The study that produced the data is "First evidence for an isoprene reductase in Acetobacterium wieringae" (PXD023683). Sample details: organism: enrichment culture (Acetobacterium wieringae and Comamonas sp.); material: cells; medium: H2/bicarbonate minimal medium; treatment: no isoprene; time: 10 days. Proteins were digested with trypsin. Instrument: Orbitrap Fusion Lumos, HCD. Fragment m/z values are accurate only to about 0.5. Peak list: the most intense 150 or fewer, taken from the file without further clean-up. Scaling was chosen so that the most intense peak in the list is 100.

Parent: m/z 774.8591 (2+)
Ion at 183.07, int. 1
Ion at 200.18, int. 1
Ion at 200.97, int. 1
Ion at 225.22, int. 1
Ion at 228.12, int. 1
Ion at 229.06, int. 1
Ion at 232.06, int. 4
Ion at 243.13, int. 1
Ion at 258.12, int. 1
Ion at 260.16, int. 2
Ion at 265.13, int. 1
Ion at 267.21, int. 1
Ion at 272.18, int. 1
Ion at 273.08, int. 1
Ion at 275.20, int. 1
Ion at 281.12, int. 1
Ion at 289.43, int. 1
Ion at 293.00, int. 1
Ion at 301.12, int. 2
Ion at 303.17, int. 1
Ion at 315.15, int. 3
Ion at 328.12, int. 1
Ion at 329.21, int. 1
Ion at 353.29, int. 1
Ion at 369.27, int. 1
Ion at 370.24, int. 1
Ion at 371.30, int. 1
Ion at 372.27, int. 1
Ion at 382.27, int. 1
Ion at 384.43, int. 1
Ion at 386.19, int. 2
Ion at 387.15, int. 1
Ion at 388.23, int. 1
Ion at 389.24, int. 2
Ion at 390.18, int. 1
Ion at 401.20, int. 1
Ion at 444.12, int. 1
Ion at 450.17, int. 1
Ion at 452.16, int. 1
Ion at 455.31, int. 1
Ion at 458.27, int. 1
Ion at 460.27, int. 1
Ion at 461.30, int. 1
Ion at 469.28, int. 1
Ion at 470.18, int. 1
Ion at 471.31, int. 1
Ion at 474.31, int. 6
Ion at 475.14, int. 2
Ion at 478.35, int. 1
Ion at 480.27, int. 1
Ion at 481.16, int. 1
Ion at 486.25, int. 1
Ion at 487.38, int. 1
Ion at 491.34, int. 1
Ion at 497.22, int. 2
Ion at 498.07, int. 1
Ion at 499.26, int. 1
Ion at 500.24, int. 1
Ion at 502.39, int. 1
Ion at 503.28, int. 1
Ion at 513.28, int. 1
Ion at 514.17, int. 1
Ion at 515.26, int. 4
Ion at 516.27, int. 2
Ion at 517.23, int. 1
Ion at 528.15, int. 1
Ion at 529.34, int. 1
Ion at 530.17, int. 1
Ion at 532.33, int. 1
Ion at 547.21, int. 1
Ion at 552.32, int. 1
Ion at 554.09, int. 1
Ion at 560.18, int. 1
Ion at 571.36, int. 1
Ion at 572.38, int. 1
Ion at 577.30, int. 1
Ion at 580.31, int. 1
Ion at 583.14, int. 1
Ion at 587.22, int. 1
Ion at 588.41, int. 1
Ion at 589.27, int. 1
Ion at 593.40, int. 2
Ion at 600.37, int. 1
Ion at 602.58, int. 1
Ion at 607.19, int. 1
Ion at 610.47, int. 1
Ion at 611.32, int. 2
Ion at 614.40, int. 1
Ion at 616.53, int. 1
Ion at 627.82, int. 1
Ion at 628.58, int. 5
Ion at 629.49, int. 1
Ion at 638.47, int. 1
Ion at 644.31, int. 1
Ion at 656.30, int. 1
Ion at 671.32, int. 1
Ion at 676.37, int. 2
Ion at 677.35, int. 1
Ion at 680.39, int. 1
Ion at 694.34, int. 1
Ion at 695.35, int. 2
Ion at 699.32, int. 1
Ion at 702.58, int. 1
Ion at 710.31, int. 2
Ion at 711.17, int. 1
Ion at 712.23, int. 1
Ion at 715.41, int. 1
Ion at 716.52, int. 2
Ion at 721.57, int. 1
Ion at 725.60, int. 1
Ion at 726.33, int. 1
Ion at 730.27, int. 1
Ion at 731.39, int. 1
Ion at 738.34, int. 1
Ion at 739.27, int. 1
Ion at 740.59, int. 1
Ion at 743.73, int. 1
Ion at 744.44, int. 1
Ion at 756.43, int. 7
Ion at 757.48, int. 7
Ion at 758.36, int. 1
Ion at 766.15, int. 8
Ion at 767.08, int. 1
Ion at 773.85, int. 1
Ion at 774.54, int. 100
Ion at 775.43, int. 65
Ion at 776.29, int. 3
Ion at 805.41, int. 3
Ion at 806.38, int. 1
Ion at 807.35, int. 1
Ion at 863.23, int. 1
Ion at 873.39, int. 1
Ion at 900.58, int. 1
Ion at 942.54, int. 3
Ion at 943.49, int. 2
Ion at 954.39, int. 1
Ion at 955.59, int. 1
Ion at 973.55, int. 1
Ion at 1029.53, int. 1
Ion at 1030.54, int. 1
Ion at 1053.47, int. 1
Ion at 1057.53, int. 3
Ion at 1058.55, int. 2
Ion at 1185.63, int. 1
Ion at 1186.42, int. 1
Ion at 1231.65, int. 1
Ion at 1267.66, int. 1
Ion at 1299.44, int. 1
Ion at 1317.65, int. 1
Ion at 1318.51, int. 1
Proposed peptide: EYAKDHEVVMDGR
Match probability: 0.99
Calculated monoisotopic mass: 1547.7038 Da
Mass error: -0.1 ppm
Explained intensity: 14%
Cleavages seen: 9 of 12
Residues whose order the peaks leave open: V9-D11, G12-R13
Fragment ions: 232.06 [y2] | 577.30 [y5] | 676.37 [y6] | 805.41 [y7] | 942.54 [y8] | 1057.53 [y9] | 1185.63 [y10] | 710.31 [y12²⁺] | 293.00 [b2] | 607.19 [b5] | 744.44 [b6] | 873.39 [b7] | 1317.65 [b11] | 329.21 [y3-H2O] | 460.27 [y4-H2O] | 560.18 [y5-NH3] | 275.20 [b2-H2O] | 474.31 [b4-H2O] | 726.33 [b6-H2O] | 1053.47 [b9-H2O] | 265.13 [a2] | 766.15 [p-H2O²⁺] | 677.35 [y6 M+1] | 806.38 [y7 M+1] | 943.49 [y8 M+1] | 1058.55 [y9 M+1]